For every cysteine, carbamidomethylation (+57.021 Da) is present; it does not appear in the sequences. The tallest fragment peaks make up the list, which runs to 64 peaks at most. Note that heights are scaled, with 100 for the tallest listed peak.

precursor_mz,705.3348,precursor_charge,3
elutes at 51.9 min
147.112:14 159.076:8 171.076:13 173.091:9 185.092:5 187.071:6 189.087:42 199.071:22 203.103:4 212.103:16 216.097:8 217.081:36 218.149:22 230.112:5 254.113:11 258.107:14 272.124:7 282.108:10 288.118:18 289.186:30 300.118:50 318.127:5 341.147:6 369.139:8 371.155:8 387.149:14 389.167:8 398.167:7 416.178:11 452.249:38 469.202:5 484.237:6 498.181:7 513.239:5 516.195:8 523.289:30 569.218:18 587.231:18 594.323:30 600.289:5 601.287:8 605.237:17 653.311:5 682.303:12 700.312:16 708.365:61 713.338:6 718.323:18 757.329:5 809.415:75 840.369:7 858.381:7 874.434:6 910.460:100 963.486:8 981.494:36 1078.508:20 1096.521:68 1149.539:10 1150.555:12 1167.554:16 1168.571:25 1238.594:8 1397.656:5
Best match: DTTSEALGTAAN(deam)ATTNAAYAAK
Assignment confidence: 0.99
Modified residues: deamidation on N12 | Chemical formula: C87H140N24O37 | Monoisotopic mass: 2112.9811 Da | Precursor mass error: +0.7 ppm | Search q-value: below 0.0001 | Species: Sordaria macrospora | Observed mass: 2112.983 Da
Peak annotations:
mz,ion
147.112,y1
159.076,int GT
173.091,int TA
185.092,int TT-H2O
187.071,int AN(deam)
189.087,a2
199.071,b2-H2O
203.103,int TT
212.103,int GTA-H2O
216.097,int TN
217.081,b2
218.149,y2
230.112,int GTA
258.107,int AAN(deam)
288.118,int SEA
289.186,y3
300.118,b3-H2O
318.127,b3
387.149,b4-H2O
389.167,int TSEA
452.249,y4
516.195,b5-H2O
523.289,y5
587.231,b6-H2O
594.323,y6
605.237,b6
700.312,b7-H2O
708.365,y7
718.323,b7
757.329,b8-H2O
809.415,y8
858.381,b9-H2O
910.460,y9
963.486,y10-H2O
981.494,y10
1078.508,y11-H2O
1096.521,y11
1149.539,y12-H2O
1167.554,y12
1238.594,y13

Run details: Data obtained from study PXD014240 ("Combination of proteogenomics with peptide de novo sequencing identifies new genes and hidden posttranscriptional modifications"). This one is from Sordaria macrospora. Sample conditions: strain: R19027 (wild type); genotype: wild type; genome: PRJNA391581; material: mycelium; time: 7 days; medium: BMM liquid medium; method: trypsin digestion, pH 8. Proteolysis: trypsin.